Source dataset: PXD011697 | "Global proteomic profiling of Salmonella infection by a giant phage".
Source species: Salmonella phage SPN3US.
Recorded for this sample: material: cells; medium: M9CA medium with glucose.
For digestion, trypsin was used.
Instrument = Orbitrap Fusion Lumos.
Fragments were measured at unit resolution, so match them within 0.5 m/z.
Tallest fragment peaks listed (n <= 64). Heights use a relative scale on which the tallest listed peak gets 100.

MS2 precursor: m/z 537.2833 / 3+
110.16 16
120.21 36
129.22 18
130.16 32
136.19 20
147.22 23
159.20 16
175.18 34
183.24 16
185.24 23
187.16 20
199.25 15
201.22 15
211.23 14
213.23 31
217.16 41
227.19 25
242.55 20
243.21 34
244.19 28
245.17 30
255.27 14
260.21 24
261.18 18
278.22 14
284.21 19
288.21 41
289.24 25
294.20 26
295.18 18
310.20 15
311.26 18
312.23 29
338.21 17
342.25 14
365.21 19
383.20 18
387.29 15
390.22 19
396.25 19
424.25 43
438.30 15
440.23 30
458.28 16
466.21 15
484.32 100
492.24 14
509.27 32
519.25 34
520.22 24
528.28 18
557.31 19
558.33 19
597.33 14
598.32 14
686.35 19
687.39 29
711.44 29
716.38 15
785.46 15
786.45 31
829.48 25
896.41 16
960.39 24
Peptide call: [+26.0157]-EGVAGWSGENLPLVR (confidence 85%)
Theoretical neutral mass: 1608.8260 Da | Error: +1.3 ppm | Matched intensity: 25% | Bonds covered: 9 of 14 | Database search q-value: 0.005
Ion assignments:
484.32  y4
175.18  y1
213.23  b2
440.23  b5
711.44  y6
312.23  b3
294.20  b3-H2O
284.21  a3
365.21  b4-H2O
383.20  b4
159.20  imm(W)
387.29  y3
597.33  y5